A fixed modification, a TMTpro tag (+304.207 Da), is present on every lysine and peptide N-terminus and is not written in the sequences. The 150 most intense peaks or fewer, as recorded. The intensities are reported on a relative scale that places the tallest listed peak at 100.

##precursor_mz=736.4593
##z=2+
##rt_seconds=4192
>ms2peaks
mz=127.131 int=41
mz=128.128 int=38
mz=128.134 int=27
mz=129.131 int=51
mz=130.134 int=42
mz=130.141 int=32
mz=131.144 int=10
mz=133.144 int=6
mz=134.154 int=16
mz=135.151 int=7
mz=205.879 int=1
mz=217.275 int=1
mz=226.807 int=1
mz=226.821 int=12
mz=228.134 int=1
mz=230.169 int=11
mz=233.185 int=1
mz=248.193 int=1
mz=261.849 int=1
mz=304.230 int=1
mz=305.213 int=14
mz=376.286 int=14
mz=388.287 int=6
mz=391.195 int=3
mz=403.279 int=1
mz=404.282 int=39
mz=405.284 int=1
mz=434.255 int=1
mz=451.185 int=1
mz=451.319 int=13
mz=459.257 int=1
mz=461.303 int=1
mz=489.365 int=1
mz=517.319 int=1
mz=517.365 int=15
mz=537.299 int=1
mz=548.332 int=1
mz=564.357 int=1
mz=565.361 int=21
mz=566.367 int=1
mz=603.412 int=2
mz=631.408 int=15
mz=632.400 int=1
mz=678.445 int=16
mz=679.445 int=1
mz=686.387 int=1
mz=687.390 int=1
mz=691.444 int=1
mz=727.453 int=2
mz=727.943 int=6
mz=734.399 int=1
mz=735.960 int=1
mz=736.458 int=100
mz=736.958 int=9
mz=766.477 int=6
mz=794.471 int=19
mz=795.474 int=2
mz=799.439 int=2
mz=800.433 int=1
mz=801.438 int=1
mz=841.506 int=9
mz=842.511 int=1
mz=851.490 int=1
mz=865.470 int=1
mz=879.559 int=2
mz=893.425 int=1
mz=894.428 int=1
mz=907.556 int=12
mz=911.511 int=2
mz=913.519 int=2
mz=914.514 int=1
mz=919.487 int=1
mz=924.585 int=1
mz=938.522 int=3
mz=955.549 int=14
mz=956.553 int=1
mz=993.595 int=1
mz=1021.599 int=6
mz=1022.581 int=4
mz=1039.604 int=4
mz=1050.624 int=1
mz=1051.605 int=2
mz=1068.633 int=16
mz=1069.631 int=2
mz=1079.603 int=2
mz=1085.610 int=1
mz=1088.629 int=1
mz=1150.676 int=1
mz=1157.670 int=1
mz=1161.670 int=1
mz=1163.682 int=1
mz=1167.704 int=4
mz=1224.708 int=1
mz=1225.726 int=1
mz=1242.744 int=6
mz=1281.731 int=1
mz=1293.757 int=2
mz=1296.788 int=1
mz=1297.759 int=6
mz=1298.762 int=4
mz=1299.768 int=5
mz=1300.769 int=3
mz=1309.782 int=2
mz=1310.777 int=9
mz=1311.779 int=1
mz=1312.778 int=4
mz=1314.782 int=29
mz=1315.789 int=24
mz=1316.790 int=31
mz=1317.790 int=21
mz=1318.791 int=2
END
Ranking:
* VINYLNK [99%]
Mods: only the fixed ones
Precursor mass error: -1.0 ppm
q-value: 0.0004
Measured neutral mass: 1470.904 Da
Interpreted peaks: 127.13 tag reporter, 128.13 tag reporter, 128.13 tag reporter, 129.13 tag reporter, 130.13 tag reporter, 130.14 tag reporter, 131.14 tag reporter, 133.14 tag reporter, 134.15 tag reporter, 135.15 tag reporter, 228.13 int(IN), 305.21 intact tag, 376.29 a(1)+, 391.20 int(INY), 404.28 b(1)+, 405.28 b(1)+ iso1, 451.32 y(1)+, 489.37 a(2)+, 517.37 b(2)+, 548.33 y(2)-NH3+, 565.36 y(2)+, 566.37 y(2)+ iso1, 603.41 a(3)+, 631.41 b(3)+, 678.45 y(3)+, 679.45 y(3)+ iso1, 727.45 precursor-H2O++, 727.94 precursor-NH3++, 736.46 precursor++, 736.96 precursor++ iso1, 766.48 a(4)+, 794.47 b(4)+, 795.47 b(4)+ iso1, 841.51 y(4)+, 842.51 y(4)+ iso1, 879.56 a(5)+, 907.56 b(5)+, 938.52 y(5)-NH3+, 955.55 y(5)+, 956.55 y(5)+ iso1, 1021.60 b(6)+, 1051.61 y(6)-NH3+, 1068.63 y(6)+, 1069.63 y(6)+ iso1

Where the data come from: The proteins had been digested by trypsin. Note that the instrument was Orbitrap Fusion Lumos.